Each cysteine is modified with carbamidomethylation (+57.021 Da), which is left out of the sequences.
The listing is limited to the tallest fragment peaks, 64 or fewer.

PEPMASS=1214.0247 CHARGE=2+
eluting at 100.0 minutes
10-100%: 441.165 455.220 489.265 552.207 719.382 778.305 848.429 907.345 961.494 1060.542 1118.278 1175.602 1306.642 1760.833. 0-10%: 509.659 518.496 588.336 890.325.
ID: QQDS[+79.9663]QPEEVMDVLEMVENVK (good)
Mods: phosphorylation on S4 | Matched intensity: 67% | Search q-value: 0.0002 | Protein match: Pinin (PNN, Q9H307) | Position in protein: 378-397
Assignments:
441.17 → b4-H3PO4
489.27 → y4
588.34 → y5
719.38 → y6
848.43 → y7
961.49 → y8
1175.60 → y10
1306.64 → y11
1760.83 → y15

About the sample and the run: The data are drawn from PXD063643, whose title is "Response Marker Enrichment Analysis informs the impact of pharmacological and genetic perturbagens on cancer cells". This one is from Homo sapiens. Sample details: strain: P31/FUJ; material: acute myeloid leukaemia cell line cells; health: acute myeloid leukaemia; extract: phosphopeptide enrichment (TiO2). The proteins had been digested by trypsin. The instrument in this experiment was Q Exactive.